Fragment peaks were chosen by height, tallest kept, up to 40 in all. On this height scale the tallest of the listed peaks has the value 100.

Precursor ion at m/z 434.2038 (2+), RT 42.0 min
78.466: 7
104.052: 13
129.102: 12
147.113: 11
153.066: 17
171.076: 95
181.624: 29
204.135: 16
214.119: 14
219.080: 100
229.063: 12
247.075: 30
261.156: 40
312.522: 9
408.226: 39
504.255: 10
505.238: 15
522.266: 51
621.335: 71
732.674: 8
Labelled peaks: 219.080: a2; 621.335: y6; 522.266: y5; 261.156: y3; 408.226: y4; 247.075: b2; 204.135: y2; 505.238: y5-NH3; 214.119: internal VN; 104.052: immonium M; 129.102: y1-H2O; 229.063: b2-H2O; 147.113: y1
Proposed peptide: DMVNFGGK [99%]
Monoisotopic mass: 866.3956 Da; Mass error: -3.0 ppm; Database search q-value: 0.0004; Peptide ends: one end was not made by the enzyme

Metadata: The sample was sourced from Arabidopsis thaliana. The sample: genotype: DCS2 overexpression (YFP tag); treatment: immunoprecipitation bait DCS2 (YFP tag). Proteins were cut into peptides with trypsin. The spectra come from Orbitrap Fusion, and fragmentation was by HCD.